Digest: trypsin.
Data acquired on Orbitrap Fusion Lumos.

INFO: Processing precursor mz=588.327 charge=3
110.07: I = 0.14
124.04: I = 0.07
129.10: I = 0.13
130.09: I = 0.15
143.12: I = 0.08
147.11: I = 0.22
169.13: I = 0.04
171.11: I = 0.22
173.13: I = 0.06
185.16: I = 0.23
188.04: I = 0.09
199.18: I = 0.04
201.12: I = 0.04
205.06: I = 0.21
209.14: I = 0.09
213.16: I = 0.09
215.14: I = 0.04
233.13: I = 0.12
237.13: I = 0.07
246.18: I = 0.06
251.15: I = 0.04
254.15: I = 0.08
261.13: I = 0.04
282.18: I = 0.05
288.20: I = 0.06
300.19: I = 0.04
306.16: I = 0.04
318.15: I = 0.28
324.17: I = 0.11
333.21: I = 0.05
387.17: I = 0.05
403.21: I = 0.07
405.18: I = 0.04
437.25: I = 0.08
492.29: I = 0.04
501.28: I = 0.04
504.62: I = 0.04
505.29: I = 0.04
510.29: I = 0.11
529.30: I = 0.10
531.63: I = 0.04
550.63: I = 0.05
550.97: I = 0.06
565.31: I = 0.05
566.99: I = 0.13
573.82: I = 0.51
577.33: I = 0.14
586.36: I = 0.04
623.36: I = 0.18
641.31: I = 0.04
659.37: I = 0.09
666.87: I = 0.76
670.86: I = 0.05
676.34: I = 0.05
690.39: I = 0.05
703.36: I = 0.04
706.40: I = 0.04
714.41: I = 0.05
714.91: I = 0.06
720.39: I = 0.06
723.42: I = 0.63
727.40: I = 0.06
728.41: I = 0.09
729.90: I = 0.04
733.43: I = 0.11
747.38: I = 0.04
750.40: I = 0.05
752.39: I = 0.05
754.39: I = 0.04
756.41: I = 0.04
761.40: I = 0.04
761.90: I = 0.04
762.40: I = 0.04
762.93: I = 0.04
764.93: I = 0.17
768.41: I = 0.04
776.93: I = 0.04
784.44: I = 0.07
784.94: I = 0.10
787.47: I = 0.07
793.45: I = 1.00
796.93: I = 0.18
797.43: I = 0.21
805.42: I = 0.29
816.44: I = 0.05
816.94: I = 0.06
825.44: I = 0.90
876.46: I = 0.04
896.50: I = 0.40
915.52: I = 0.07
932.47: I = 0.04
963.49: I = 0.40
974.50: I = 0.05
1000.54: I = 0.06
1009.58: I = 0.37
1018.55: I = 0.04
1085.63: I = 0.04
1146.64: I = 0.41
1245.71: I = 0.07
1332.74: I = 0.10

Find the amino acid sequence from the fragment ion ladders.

Neutral mass 1761.959 Da (precursor m/z 588.327, 3+).

Series: y; read from: C-terminus; start: water plus a proton (19.018):
y1 147.11: +128.09 = K
y2 246.18: +99.07 = V
y3 333.21: +87.03 = S
y5 577.33: +244.12 = maybe F + P, or L/I + M; order not shown
y6 733.43: +156.10 = R
y7 896.50: +163.07 = Y
y8 1009.58: +113.08 = L/I
y9 1146.64: +137.06 = H
y10 1245.71: +99.07 = V
y11 1332.74: +87.03 = S
Delta (MH+ - last y): 430.23 = a gap that this step does not resolve

From a start of one proton (1.007), the b ions read from the N-terminal end:
b2 171.11: +170.10 = maybe A + V, or G + L/I; order not shown
b3 318.15: +147.04 = M(+15.99)
b? 754.39: +436.24 = a gap that this step does not resolve

Between the cleavages of b 318.15 and y 1332.74, by the precursor mass: 113.08 = L/I

That gives [170.10]M[Oxidation]LSVHLYR[244.12]SVK; these steps do not settle the rest. Leu and Ile weigh the same, so both are written L.

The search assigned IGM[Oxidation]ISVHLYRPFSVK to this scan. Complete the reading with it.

IG weighs 170.106, for the gap of 170.10.
PF weighs 244.121, for the gap of 244.12.
The peptide's calculated mass is 1761.960 Da.

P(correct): 0.99
Annotation: 110.07 -> H immonium, 129.10 -> y1-H2O, 130.09 -> y1-NH3, 143.12 -> a2, 147.11 -> y1, 171.11 -> b2, 173.13 -> internal IS-CO, 201.12 -> internal IS, 205.06 -> internal GM[Oxidation], 233.13 -> internal M[Oxidation]I-CO, 246.18 -> y2, 251.15 -> internal HL, 254.15 -> b3-CH4SO, 261.13 -> internal M[Oxidation]I, 282.18 -> internal ISV-H2O, 300.19 -> internal ISV, 306.16 -> internal SVH-H2O, 318.15 -> b3, 324.17 -> internal SVH, 333.21 -> y3, 405.18 -> internal GM[Oxidation]IS, 437.25 -> internal ISVH, 505.29 -> y8^2, 531.63 -> y13^3, 550.63 -> y14^3, 550.97 -> y14^3+i, 565.31 -> y9-NH3^2, 566.99 -> p-CH4SO^3, 573.82 -> y9^2, 577.33 -> y5, 623.36 -> y10^2, 666.87 -> y11^2, 690.39 -> b7-CH4SO, 714.41 -> y12-H2O^2, 714.91 -> y12-NH3^2, 723.42 -> y12^2, 733.43 -> y6, 750.40 -> b13-H2O^2, 754.39 -> b7, 764.93 -> y13-CH4SO^2, 793.45 -> y14-CH4SO^2, 796.93 -> y13^2, 797.43 -> y13^2+i, 816.44 -> y14-H2O^2, 816.94 -> y14-NH3^2, 825.44 -> y14^2, 896.50 -> y7, 1009.58 -> y8, 1146.64 -> y9, 1245.71 -> y10, 1332.74 -> y11
Further peaks fit a co-eluting peptide: HVNPEVAVQKLEELR (3+), giving 237.13 -> b2, 288.20 -> y2, 659.37 -> y5, 676.34 -> b6, 747.38 -> b7, 787.47 -> y6, 915.52 -> y7, 974.50 -> b9, 1085.63 -> y9